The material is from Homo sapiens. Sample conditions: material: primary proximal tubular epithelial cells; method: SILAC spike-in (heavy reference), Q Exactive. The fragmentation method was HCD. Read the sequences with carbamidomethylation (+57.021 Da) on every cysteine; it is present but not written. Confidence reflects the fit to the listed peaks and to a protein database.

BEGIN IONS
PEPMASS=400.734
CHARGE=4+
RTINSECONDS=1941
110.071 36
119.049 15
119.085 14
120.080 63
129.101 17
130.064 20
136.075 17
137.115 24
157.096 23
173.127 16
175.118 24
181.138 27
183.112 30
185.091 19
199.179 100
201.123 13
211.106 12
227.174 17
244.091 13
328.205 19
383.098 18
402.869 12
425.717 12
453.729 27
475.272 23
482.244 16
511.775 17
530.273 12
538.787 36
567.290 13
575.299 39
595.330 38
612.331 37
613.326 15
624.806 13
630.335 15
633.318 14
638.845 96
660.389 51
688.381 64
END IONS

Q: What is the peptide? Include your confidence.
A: LLPSLIGRHFYQR
Certainty: 99%

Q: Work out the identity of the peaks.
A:
  175.118 y1
  482.244 y7++
  538.787 y8++
  595.330 y9++
  638.845 y10++
  227.174 b2
  530.273 y8-NH3++
  630.335 y10-NH3++
  199.179 a2
  157.096 int(PS-CO)
  173.127 int(SL-CO)
  183.112 int(SL-H2O)
  185.091 int(PS)
  201.123 int(SL)
  110.071 H immonium
  120.080 F immonium
  136.075 Y immonium